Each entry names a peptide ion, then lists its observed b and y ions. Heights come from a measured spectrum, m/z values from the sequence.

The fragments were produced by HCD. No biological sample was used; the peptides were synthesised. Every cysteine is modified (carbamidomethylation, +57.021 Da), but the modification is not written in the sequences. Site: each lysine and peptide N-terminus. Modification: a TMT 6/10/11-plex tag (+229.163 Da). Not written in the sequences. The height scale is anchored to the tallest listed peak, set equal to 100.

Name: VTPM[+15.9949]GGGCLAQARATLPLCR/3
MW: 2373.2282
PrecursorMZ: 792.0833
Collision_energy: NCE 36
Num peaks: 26
175.119 74 y1
329.239 100 b1
335.150 7 y2
430.286 96 b2
545.286 41 y4
628.848 7 y11^2
658.370 15 y5
674.374 11 b4
685.390 11 y12^2
731.396 7 b5
759.418 37 y6
765.406 22 y13^2
793.916 7 y14^2
822.427 15 y15^2
830.455 37 y7
845.439 11 b7
850.938 52 y16^2
858.940 11 b15^2
915.482 19 b16^2
924.456 7 y17^2
972.982 26 y18^2
1005.469 11 b8
1020.550 7 b18^2
1023.506 22 y19^2
1100.566 15 b19^2
1189.591 4 b10

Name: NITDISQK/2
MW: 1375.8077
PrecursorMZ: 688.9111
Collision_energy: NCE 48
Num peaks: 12
344.213 100 b1
376.276 25 y1
457.297 17 b2
504.334 8 y2
558.345 7 b3
591.366 13 y3
673.372 40 b4
704.450 6 y4
786.456 3 b5
819.477 2 y5
873.488 2 b6
920.525 2 y6

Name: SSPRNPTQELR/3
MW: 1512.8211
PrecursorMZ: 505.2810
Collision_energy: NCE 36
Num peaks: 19
175.119 91 y1
288.203 41 y2
317.202 9 b1
329.198 51 b4^2
386.219 34 b5^2
404.234 41 b2
417.246 8 y3
485.269 22 b7^2
545.304 20 y4
549.299 32 b8^2
555.804 8 y9^2
599.320 10 y10^2
613.820 100 b9^2
646.352 30 y5
657.388 11 b4
670.362 31 b10^2
743.405 62 y6
857.448 26 y7
1226.633 3 b9

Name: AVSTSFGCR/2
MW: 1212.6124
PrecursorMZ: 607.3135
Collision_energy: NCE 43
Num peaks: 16
175.119 100 y1
301.207 98 b1
335.150 8 y2
392.171 13 y3
400.276 53 b2
487.308 32 b3
539.240 12 y4
588.355 38 b4
626.271 15 y5
675.387 53 b5
727.319 8 y6
814.351 24 y7
822.456 12 b6
879.477 13 b7
913.420 18 y8
1039.508 10 b8

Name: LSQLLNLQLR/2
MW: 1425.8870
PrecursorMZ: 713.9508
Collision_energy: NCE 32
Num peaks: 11
175.119 67 y1
343.254 100 b1
430.286 33 b2
558.345 33 b3
671.429 67 b4
756.473 33 y6
784.513 67 b5
898.556 67 b6
1011.640 33 b7
1084.647 100 y9
1139.699 33 b8

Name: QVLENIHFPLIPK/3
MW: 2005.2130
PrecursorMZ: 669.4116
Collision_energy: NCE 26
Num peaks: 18
376.276 1 y1
398.778 5 y5^2
472.313 8 y6^2
473.328 44 y2
532.309 86 b7^2
540.842 6 y7^2
586.413 6 y3
605.843 100 b8^2
654.369 3 b9^2
699.497 2 y4
710.911 11 b10^2
767.453 22 b11^2
796.549 87 y5
813.467 7 b5
926.551 23 b6
943.618 12 y6
1063.610 6 b7
1210.678 4 b8

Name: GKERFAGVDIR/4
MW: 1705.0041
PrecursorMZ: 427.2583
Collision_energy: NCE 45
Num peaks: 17
175.119 45 y1
287.192 2 b1
288.203 100 y2
310.536 4 b4^3
322.728 8 b2^2
387.250 9 b3^2
402.245 3 b7^3
403.230 5 y3
435.268 2 b8^3
473.610 4 b9^3
473.947 2 y10^3
511.305 2 b10^3
559.320 7 y5
574.353 2 b6^2
602.864 2 b7^2
630.357 3 y6
777.425 2 y7